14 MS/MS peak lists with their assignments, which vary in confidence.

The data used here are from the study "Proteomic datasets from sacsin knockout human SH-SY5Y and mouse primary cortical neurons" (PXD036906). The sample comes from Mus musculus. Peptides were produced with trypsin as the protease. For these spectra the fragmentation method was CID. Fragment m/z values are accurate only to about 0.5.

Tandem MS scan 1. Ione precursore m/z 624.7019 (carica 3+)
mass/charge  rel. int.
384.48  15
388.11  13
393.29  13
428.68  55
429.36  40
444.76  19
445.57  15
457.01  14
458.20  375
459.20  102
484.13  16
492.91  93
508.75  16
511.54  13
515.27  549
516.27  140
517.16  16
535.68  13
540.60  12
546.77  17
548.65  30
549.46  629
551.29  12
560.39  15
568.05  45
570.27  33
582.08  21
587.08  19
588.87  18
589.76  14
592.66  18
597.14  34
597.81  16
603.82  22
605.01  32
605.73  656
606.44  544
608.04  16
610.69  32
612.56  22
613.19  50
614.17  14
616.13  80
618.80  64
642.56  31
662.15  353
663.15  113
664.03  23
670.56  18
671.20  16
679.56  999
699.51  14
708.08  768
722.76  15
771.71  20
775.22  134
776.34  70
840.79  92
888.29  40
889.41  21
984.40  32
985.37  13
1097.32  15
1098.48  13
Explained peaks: 458.20 (y4+), 515.27 (y5+ +G), 662.15 (y6+ +F), 775.22 (y7+ +L), 888.29 (y8+ +L), 570.27 (b4+), 984.40 (b8+), 492.91 (b8++), 549.46 (b9++ +L), 605.73 (b10++ +L), 679.56 (b11++ +F), 708.08 (b12++ or y13++), 840.79 (b15-H2O++ or b15-NH3++), 618.80 (prec-H2O+++), 459.20 (y4+ iso1), 516.27 (y5+ iso1), 663.15 (y6+ iso1), 776.34 (y7+ iso1), 889.41 (y8+ iso1), 985.37 (b8+ iso1)
Interpretation: [TMT6plex]-GGLLTNAQLLFGPSVR, near certain
Theoretical neutral mass: 1871.0832 Da; Cleavages seen: 6 of 15

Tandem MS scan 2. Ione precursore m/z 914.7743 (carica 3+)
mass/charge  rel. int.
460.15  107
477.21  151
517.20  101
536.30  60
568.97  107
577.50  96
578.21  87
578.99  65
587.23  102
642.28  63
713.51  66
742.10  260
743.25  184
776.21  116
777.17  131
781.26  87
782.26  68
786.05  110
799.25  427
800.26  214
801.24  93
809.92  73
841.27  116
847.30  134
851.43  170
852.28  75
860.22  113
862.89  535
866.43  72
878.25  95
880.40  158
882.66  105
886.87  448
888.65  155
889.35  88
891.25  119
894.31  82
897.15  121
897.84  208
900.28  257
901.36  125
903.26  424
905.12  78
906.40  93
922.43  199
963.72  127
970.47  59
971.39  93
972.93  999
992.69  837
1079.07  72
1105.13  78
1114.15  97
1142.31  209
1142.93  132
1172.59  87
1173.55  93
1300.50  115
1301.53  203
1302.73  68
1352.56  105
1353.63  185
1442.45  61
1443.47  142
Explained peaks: 460.15 (y5+), 517.20 (y6+ +G), 742.10 (y8+ +PQ), 799.25 (y9+ +G), 900.28 (y10+ +T), 971.39 (y11+ +A), 1173.55 (y13+ +MA), 1442.45 (y16+ +PTA), 587.23 (b3+ +[TMT6plex]-VEE), 970.47 (b8+), 536.30 (b9++ +T), 1172.59 (b10+ +T), 1300.50 (b11+ +Q), 886.87 (b16++), 972.93 (b18++ +AT), 1142.31 (b22++), 800.26 (y9+ iso1), 901.36 (y10+ iso1)
Interpretation: [TMT6plex]-VEEPGGTATTQPTAMAATGPQGPGTGE, very likely
Theoretical neutral mass: 2741.3017 Da; Cleavages seen: 12 of 26

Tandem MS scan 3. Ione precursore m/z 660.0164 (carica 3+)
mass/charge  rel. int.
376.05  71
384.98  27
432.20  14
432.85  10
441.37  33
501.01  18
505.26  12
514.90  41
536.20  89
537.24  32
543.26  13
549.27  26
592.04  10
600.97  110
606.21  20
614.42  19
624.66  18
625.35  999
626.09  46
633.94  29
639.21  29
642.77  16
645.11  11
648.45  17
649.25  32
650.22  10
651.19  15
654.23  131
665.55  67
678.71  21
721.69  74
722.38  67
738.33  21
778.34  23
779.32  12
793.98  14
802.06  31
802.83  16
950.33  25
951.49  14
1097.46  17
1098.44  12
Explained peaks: 376.05 (y1+ +K[TMT6plex]), 536.20 (y2+ +C[Carbamidomethyl]), 649.25 (y3+ +I), 778.34 (y4+ +E), 639.21 (y9++), 600.97 (b10++), 665.55 (b11++ +E), 721.69 (b12++ +I), 802.06 (b13++ +C[Carbamidomethyl]), 654.23 (prec-H2O+++), 537.24 (y2+ iso1), 650.22 (y3+ iso1), 779.32 (y4+ iso1)
Interpretation: [TMT6plex]-YPPGGSVPTDEIC[Carbamidomethyl]K[TMT6plex], very likely
Theoretical neutral mass: 1977.0283 Da; Cleavages seen: 5 of 13

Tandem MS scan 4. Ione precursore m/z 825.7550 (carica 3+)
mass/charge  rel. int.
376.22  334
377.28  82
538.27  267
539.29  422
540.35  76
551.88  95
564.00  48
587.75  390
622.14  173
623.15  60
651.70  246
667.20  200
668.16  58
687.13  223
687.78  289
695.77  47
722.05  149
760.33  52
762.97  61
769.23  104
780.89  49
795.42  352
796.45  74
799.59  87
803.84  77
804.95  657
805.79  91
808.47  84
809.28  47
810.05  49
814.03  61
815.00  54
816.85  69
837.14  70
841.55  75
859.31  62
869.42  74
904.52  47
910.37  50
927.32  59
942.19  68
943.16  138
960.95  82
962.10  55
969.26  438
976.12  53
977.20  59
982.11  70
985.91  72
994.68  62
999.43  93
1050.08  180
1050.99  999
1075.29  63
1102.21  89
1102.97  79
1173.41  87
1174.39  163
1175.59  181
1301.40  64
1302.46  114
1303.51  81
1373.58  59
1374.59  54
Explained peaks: 376.22 (y1+ +K[TMT6plex]), 539.29 (y2+ +Y), 667.20 (y3+ +Q), 795.42 (y4+ +Q), 942.19 (y5+ +F), 1102.21 (y6+ +C[Carbamidomethyl]), 551.88 (y6++), 1173.41 (y7+ +A), 1301.40 (y8+ +Q), 927.32 (y13++), 622.14 (b3+ +[TMT6plex]-NMF), 1075.29 (b7+), 538.27 (b7++), 1174.39 (b8+ +V), 587.75 (b8++), 1302.46 (b9+ +Q), 1373.58 (b10+ +A), 687.78 (b10++), 969.26 (b14++), 1050.99 (b15++ +Y), 651.70 (b9++ or y8++), 377.28 (y1+ iso1), 540.35 (y2+ iso1), 623.15 (b3+ iso1), 668.16 (y3+ iso1), 796.45 (y4+ iso1), 1303.51 (b9+ iso1), 1374.59 (b10+ iso1)
Interpretation: [TMT6plex]-NMFPENLVQAC[Carbamidomethyl]FQQYK[TMT6plex], near certain
Theoretical neutral mass: 2474.2492 Da; Cleavages seen: 10 of 15

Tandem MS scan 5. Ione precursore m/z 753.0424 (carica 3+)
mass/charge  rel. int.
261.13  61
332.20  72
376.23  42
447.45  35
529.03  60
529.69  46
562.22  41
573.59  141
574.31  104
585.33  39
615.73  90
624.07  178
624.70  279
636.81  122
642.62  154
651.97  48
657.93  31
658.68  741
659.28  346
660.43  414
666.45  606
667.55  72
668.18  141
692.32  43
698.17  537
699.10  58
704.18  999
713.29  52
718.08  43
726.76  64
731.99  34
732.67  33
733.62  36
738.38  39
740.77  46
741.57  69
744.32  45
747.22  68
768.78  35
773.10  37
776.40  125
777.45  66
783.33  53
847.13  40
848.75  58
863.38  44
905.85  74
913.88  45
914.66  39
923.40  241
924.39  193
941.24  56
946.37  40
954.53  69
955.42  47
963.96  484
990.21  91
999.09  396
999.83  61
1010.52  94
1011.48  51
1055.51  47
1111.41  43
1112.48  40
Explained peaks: 261.13 (y2+ +LE), 332.20 (y3+ +A), 713.29 (y7+), 923.40 (y9+ +PI), 1010.52 (y10+ +S), 573.59 (b11++), 624.70 (b12++ +T), 668.18 (b13++ +S), 963.96 (b19++), 999.09 (b20++ +A), 1055.51 (b21++ +L), 658.68 (b13-H2O++), 990.21 (b20-H2O++), 1011.48 (y10+ iso1)
Interpretation: [TMT6plex]-EAAGGNDSSGATSPINPAVALE, very likely
Theoretical neutral mass: 2256.1073 Da; Cleavages seen: 7 of 21

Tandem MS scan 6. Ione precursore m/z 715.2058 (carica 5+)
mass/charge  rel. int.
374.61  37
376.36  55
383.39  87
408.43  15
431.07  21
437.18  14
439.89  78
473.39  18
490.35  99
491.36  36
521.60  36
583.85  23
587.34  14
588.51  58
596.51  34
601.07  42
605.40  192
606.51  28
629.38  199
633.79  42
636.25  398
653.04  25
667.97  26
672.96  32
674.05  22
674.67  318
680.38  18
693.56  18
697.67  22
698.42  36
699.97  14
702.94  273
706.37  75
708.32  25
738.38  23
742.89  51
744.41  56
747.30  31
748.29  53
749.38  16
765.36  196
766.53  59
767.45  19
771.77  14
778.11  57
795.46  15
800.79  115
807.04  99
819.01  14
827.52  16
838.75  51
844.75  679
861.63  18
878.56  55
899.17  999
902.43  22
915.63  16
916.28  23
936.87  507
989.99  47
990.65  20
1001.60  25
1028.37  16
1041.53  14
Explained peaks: 376.36 (y1+ +K[TMT6plex]), 490.35 (y2+ +N), 605.40 (y3+ +D), 765.36 (y4+ +C[Carbamidomethyl]), 383.39 (y4++), 878.56 (y5+ +L), 807.04 (b15+++), 844.75 (b16+++ +L), 899.17 (b17+++ +Y), 936.87 (b18+++ +L), 800.79 (b3+ or b15-H2O+++), 491.36 (y2+ iso1), 606.51 (y3+ iso1), 766.53 (y4+ iso1)
Interpretation: [TMT6plex]-K[TMT6plex]VNIDFEPFK[TMT6plex]PINTSLYLC[Carbamidomethyl]DNK[TMT6plex], near certain
Theoretical neutral mass: 3570.9932 Da; Cleavages seen: 7 of 21

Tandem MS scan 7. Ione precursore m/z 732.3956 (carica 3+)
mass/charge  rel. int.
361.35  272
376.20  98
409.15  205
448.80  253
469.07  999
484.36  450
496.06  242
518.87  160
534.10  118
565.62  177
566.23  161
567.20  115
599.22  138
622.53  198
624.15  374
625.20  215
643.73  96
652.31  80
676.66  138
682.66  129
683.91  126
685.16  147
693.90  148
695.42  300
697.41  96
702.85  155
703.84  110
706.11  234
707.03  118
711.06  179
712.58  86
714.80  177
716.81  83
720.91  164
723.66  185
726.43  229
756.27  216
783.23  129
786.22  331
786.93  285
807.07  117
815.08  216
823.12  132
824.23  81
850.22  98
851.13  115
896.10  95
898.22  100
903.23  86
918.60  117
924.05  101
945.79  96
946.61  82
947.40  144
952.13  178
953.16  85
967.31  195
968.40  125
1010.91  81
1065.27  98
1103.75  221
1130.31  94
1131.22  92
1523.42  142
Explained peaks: 409.15 (y3+ +PHR), 496.06 (y4+ +S), 624.15 (y6+ +GA), 695.42 (y7+ +A), 823.12 (y8+ +Q), 952.13 (y9+ +E), 1065.27 (y10+ +L), 807.07 (y15++), 783.23 (b6+), 967.31 (b8+ +LA), 1130.31 (b9+ +Y), 565.62 (b9++), 622.53 (b10++ +L), 786.22 (b13++ +EQA), 815.08 (b14++ +G), 850.22 (b15++ +A), 1010.91 (b18++ +SPH), 484.36 (b8++ or a3+), 726.43 (prec-H2O+++), 824.23 (y8+ iso1), 953.16 (y9+ iso1), 968.40 (b8+ iso1)
Interpretation: [TMT6plex]-GQPASLLAYLEQAGASPHR, near certain
Theoretical neutral mass: 2194.1698 Da; Cleavages seen: 12 of 18

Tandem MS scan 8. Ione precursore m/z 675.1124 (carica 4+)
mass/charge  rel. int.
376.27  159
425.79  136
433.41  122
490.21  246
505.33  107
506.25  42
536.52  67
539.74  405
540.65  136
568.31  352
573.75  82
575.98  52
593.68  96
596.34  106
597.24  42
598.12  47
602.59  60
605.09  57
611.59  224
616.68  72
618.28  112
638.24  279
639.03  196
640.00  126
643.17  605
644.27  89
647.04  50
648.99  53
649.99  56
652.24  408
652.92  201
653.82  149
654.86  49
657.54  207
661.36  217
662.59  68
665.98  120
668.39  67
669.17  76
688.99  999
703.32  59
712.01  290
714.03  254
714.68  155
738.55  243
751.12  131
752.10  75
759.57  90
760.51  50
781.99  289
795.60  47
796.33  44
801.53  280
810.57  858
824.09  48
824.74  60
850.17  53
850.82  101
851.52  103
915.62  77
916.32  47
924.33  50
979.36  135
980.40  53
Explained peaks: 638.24 (y11++), 688.99 (y12++ +T), 738.55 (y13++ +V), 781.99 (y14++ +S), 810.57 (y15++ +G), 924.33 (y17++ +EV), 751.12 (b5+), 850.17 (b6+ +V), 979.36 (b7+ +E), 539.74 (b8++ +V), 568.31 (b9++ +G), 661.36 (b11++ +SV), 652.24 (b11-H2O++), 425.79 (y11+++ or b6++), 752.10 (b5+ iso1), 980.40 (b7+ iso1)
Interpretation: [TMT6plex]-LGFGFVEVGSVTPQPQEGNPRPR, very likely
Theoretical neutral mass: 2696.4237 Da; Cleavages seen: 8 of 22

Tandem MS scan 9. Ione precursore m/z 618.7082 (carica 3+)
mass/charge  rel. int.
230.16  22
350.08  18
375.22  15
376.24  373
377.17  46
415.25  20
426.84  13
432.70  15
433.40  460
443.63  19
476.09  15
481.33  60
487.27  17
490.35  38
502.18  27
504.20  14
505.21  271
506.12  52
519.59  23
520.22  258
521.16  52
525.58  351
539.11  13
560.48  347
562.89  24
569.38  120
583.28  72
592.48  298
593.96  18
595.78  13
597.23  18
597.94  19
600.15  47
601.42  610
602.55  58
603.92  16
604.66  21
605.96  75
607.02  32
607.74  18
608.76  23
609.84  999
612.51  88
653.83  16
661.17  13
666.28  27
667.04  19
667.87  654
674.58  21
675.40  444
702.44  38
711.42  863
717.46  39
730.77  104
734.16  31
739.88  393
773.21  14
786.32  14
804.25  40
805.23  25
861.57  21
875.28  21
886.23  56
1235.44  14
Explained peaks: 376.24 (y1+ +K[TMT6plex]), 505.21 (y2+ +E), 717.46 (y4+ +VI), 490.35 (b7++), 525.58 (b8++ +A), 569.38 (b9++ +S), 675.40 (b11++ +VI), 739.88 (b12++ +E), 601.42 (y3-NH3+), 520.22 (b3-NH3+), 481.33 (b7-H2O++), 560.48 (b9-H2O++), 609.84 (b10-H2O++), 730.77 (b12-H2O++), 377.17 (y1+ iso1), 506.12 (y2+ iso1), 521.16 (b3-NH3+ iso1), 602.55 (y3-NH3+ iso1)
Interpretation: [TMT6plex]-IHGEISIASVIEK[TMT6plex], near certain
Theoretical neutral mass: 1853.1028 Da; Cleavages seen: 5 of 12

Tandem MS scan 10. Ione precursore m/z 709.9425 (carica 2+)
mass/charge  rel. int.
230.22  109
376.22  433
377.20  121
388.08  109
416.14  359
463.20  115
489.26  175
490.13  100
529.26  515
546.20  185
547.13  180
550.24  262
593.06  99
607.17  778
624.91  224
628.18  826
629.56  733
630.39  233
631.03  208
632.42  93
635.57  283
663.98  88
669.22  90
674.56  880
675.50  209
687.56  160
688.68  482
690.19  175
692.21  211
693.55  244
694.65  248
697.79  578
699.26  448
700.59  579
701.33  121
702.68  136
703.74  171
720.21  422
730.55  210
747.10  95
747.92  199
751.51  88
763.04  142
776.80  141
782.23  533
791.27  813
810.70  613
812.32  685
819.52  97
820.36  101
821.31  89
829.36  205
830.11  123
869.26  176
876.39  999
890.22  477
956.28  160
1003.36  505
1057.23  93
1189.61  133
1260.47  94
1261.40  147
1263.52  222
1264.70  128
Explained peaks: 376.22 (y1+ +K[TMT6plex]), 463.20 (y2+ +S), 550.24 (y3+ +S), 607.17 (y4+ +G), 720.21 (y5+ +L), 791.27 (y6+ +A), 890.22 (y7+ +V), 1003.36 (y8+ +L), 416.14 (b1+ +[TMT6plex]-W), 529.26 (b2+ +L), 628.18 (b3+ +V), 699.26 (b4+ +A), 812.32 (b5+ +L), 869.26 (b6+ +G), 956.28 (b7+ +S), 388.08 (a1+), 700.59 (prec-H2O++), 377.20 (y1+ iso1)
Interpretation: [TMT6plex]-WLVALGSSK[TMT6plex], near certain
Theoretical neutral mass: 1417.8699 Da; Cleavages seen: 8 of 8

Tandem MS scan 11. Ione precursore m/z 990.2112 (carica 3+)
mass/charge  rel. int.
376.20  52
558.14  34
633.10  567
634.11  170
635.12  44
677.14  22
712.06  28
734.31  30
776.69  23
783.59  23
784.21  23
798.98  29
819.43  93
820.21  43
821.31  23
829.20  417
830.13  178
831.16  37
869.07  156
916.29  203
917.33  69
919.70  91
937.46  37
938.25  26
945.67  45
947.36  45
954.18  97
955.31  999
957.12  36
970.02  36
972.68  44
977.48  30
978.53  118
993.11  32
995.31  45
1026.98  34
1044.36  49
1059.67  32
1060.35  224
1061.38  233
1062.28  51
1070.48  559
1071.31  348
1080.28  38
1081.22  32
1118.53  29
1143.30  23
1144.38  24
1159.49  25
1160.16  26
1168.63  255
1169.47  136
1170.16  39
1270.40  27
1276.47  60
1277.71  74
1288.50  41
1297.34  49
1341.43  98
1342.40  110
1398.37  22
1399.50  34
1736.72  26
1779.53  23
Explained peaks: 376.20 (y1+ +K[TMT6plex]), 633.10 (y3+ +PC[Carbamidomethyl]), 829.20 (y5+ +PV), 916.29 (y6+ +S), 1044.36 (y7+ +Q), 955.31 (y17++), 558.14 (b3+ +[TMT6plex]-SIQ), 947.36 (b6+ +PYE), 1060.35 (b7+ +I), 1341.43 (b10+ +PLA), 1398.37 (b11+ +G), 819.43 (b14++ +PAA), 1736.72 (b15+ +V), 869.07 (b15++), 919.70 (b16++ +T), 1026.98 (b18++ +SQ), 1070.48 (b19++ +S), 1168.63 (b21++ +PV), 1061.38 (b19-H2O++), 1159.49 (b21-H2O++), 634.11 (y3+ iso1), 830.13 (y5+ iso1), 917.33 (y6+ iso1)
Interpretation: [TMT6plex]-SIQPYEIPLAGPAAVTSQSPVPC[Carbamidomethyl]K[TMT6plex], near certain
Theoretical neutral mass: 2967.6145 Da; Cleavages seen: 13 of 23

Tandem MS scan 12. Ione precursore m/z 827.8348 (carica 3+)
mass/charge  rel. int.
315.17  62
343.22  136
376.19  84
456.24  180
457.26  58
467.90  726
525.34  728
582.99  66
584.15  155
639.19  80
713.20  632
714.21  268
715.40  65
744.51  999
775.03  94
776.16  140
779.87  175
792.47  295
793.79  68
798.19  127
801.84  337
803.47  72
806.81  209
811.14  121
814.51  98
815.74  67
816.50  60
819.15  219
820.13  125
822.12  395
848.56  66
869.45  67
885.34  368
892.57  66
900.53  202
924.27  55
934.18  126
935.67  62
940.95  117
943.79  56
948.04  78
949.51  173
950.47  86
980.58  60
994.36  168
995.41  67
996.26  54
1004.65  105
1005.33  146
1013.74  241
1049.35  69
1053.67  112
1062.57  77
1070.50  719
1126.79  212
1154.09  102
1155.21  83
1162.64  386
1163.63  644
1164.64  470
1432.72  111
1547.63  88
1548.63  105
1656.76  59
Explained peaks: 376.19 (y1+ +K[TMT6plex]), 934.18 (y4+ +NSK[TMT6plex]), 467.90 (y4++), 1049.35 (y5+ +D), 525.34 (y5++), 639.19 (y7++ +LD), 744.51 (y9++ +PL), 779.87 (y10++ +A), 885.34 (y12++ +LP), 949.51 (y13++ +E), 1013.74 (y14++ +Q), 1070.50 (y15++ +L), 343.22 (b1+ +[TMT6plex]-I), 456.24 (b2+ +L), 584.15 (b3+ +Q), 713.20 (b4+ +E), 994.36 (b7+ +LPA), 1432.72 (b11+), 1547.63 (b12+ +D), 1053.67 (b15++ +NSK[TMT6plex]), 803.47 (y3-NH3+), 1004.65 (y14-H2O++), 315.17 (a1+), 940.95 (y13-NH3++ or y13-H2O++), 457.26 (b2+ iso1), 714.21 (b4+ iso1), 995.41 (b7+ iso1), 1548.63 (b12+ iso1)
Interpretation: [TMT6plex]-ILQELPAPLLDDNSK[TMT6plex]K[TMT6plex], near certain
Theoretical neutral mass: 2480.4823 Da; Cleavages seen: 10 of 15

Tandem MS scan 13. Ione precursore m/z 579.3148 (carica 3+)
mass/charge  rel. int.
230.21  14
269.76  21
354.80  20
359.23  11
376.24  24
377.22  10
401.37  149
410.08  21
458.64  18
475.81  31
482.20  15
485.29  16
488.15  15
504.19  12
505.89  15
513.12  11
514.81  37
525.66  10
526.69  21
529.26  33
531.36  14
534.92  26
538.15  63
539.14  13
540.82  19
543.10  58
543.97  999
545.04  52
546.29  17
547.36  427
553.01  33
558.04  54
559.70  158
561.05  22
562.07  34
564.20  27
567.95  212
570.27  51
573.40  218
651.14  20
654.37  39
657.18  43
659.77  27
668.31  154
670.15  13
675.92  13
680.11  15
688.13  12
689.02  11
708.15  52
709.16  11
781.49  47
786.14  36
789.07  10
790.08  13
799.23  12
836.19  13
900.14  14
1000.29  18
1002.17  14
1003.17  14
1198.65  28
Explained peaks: 401.37 (y3+ +PER), 538.15 (y4+ +H), 269.76 (y4++), 651.14 (y5+ +L), 475.81 (y8++ +NQG), 529.26 (b3+ +[TMT6plex]-LSV), 657.18 (b4+ +Q), 514.81 (b7++ +ENQ), 543.10 (b8++ +G), 1198.65 (b9+ +L), 668.31 (b10++ +H), 781.49 (b12++ +PE), 573.40 (prec-H2O+++), 539.14 (y4+ iso1)
Interpretation: [TMT6plex]-LSVQENQGLHPER, near certain
Theoretical neutral mass: 1734.9216 Da; Cleavages seen: 8 of 12

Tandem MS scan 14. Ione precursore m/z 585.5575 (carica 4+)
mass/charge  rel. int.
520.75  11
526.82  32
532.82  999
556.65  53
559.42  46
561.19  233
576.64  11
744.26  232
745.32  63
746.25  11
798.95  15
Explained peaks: 532.82 (y10+++), 556.65 (y11+++ +A), 744.26 (b6+), 561.19 (prec-H3PO4++++), 745.32 (b6+ iso1)
Interpretation: [TMT6plex]-AEDGAAPS[Phospho]PSSETPK[TMT6plex]K[TMT6plex], long shot; alternatively [TMT6plex]-AEDGAAPSPSSET[Phospho]PK[TMT6plex]K[TMT6plex], long shot; alternatively [TMT6plex]-AEDGAAPSPSS[Phospho]ETPK[TMT6plex]K[TMT6plex], long shot
Too few site-determining ions to place the modification firmly.